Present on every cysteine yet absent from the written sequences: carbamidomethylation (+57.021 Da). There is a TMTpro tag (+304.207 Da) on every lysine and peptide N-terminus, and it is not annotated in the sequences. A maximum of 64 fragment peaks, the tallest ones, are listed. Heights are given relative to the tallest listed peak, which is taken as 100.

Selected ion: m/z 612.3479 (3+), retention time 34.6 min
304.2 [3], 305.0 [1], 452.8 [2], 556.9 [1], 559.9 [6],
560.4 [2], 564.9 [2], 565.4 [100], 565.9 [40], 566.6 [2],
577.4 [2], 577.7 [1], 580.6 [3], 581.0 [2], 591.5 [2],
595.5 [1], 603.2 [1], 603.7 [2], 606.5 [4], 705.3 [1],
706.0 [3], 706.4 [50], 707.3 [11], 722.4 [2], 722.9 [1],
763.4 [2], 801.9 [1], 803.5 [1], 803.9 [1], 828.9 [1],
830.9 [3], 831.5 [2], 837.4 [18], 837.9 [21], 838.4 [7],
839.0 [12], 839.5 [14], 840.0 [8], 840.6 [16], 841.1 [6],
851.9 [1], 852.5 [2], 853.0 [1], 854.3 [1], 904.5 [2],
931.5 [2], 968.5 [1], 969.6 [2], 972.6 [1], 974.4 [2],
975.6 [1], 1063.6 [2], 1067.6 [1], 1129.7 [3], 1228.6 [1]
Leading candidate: SAQDGPAPAEKR
Match confidence: firm, 99%
Calculated monoisotopic mass: 1834.0194 Da | Precursor error: +1.3 ppm | Backbone bonds with an ion: 5 of 11 | From protein: Zinc phosphodiesterase ELAC protein 2 (ELAC2, Q9BQ52) | Observed mass: 1834.022 Da | Order not fixed by the main ion series: S1-D4, P6-A7, P8-E10
Interpreted peaks: 304.2 y2++ | 452.8 y5++ | 565.4 y8++ | 706.4 b4 | 707.3 b4 iso1 | 763.4 b5 | 830.9 b11++ | 904.5 y5 | 1129.7 y8 | 1228.6 b10

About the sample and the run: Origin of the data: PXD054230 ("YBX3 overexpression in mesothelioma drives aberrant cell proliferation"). Organism of origin: Homo sapiens. Conditions of this sample: material: cultured cells; mixed conditions: mesothelioma patient-derived cell lines 7T, 8T, 13T and healthy primary control cells. enzyme=trypsin. Instrument = Orbitrap Fusion Lumos; fragmentation = CID. MS2 resolution: low (0.5 m/z tolerance).